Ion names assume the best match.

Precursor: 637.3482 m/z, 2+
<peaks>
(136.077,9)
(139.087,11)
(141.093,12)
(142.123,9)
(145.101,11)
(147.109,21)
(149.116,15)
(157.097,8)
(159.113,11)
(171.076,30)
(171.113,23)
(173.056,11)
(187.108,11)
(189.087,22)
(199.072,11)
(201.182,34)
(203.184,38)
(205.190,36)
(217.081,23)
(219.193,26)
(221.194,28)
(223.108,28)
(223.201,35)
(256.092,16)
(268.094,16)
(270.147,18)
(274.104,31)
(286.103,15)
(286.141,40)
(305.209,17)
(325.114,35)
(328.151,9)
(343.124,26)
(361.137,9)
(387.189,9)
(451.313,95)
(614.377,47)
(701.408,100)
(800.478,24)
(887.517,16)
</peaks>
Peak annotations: 451.31 [y1] | 614.38 [y2] | 701.41 [y3] | 800.48 [y4] | 887.52 [y5] | 171.11 [b2] | 286.14 [b3] | 387.19 [b4] | 256.09 [int(GDT-H2O)] | 274.10 [int(GDT)] | 361.14 [int(GDTS)] | 136.08 [immonium Y]
First choice: IGDTSVSYK[+304.2054] (0.99)
Molecular formula: C49[13C]7H92N13[15N]O19 | Precursor mass error: -3.9 ppm | Matched intensity: 42% | Bond coverage: 7 of 8

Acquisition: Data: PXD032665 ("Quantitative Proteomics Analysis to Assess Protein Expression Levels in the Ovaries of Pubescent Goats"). The biological source of the sample is Capra hircus. Recorded for this sample: strain: Anhui white goat; material: ovary; itraq mix: prepubertal and pubertal ovaries. Protein digestion was performed with trypsin. The peptides were measured on Q Exactive HF.